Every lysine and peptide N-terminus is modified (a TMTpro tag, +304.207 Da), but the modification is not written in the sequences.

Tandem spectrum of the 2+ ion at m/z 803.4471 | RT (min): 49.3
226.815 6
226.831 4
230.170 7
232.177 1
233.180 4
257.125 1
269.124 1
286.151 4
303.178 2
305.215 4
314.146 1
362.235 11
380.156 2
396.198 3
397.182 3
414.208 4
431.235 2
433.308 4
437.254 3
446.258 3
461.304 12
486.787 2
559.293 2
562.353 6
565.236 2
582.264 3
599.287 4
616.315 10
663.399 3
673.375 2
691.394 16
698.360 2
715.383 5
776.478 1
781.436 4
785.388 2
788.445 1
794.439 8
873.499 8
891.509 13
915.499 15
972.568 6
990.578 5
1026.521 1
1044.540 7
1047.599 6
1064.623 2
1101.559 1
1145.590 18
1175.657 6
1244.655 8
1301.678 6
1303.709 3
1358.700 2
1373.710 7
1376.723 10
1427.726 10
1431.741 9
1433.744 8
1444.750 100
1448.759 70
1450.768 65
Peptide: GVTELSVGQQQR
Confidence in the match: confident
Modified residues: only the fixed ones
Molecular formula: C61[13C]7H117N19[15N]2O23
Calculated monoisotopic mass: 1604.8807 Da
Matched intensity: 37%
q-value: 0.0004
Taxon: Bdellovibrio bacteriovorus
Residues the ladder does not order: L5-S6, Q11-R12
Fragment matches: 303.178 -> y2+, 431.235 -> y3+, 559.293 -> y4+, 616.315 -> y5+, 715.383 -> y6+, 915.499 -> y8+, 1044.540 -> y9+, 1145.590 -> y10+, 1244.655 -> y11+, 362.235 -> b1+, 461.304 -> b2+, 562.353 -> b3+, 691.394 -> b4+, 891.509 -> b6+, 990.578 -> b7+, 1047.599 -> b8+, 1175.657 -> b9+, 1303.709 -> b10+, 286.151 -> y2-NH3+, 414.208 -> y3-NH3+, 599.287 -> y5-NH3+, 698.360 -> y6-NH3+, 785.388 -> y7-NH3+, 1026.521 -> y9-H2O+, 873.499 -> b6-H2O+, 972.568 -> b7-H2O+, 433.308 -> a2+, 663.399 -> a4+, 794.439 -> prec-H2O++, 314.146 -> int. GQQ, 305.215 -> tag ion

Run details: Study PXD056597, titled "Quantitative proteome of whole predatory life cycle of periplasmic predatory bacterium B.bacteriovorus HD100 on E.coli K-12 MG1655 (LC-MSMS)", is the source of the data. Organism(s): Bdellovibrio bacteriovorus HD100. The proteins had been digested by trypsin. The instrument used was Orbitrap Fusion Lumos.